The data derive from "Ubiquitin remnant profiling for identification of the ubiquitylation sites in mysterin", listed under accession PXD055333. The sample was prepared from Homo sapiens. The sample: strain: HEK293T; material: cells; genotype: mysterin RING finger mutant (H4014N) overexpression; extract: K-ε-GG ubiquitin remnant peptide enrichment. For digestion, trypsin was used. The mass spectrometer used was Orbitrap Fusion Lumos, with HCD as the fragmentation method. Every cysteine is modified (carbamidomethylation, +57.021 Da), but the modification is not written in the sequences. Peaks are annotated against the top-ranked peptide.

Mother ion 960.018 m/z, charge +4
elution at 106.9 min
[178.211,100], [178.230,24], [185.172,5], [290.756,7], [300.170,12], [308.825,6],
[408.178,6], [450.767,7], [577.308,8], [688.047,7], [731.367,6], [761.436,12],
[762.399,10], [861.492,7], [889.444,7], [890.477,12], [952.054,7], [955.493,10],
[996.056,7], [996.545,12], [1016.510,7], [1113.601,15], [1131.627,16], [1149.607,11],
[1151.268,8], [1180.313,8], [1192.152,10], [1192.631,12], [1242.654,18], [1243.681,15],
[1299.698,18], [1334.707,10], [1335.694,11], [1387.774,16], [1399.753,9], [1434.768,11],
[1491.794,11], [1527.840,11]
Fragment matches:
300.170  b2
577.308  y5
761.436  y7
762.399  b15-H2O²⁺
890.477  y8
996.056  y18²⁺
1113.601  y11-H2O
1131.627  y11
1192.152  y22²⁺
1242.654  y23²⁺
1334.707  y25²⁺
1527.840  y14
Possible identities:
#1 GK(gg)SLTGVVNAQALTSAFSPHTKPWIGLAEALGTLMR: 0.90
Elemental formula: C171H278N48O50S | Calculated monoisotopic mass: 3836.0407 Da | Explained intensity: 29% | Protein match: D-3-phosphoglycerate dehydrogenase (PHGDH, O43175) | Residues whose order the peaks leave open: G1-K2, S3-Q11, A12-L13, S15-S18, P19-K22, P23-I25, G26-A28, A30-L31, G32-R36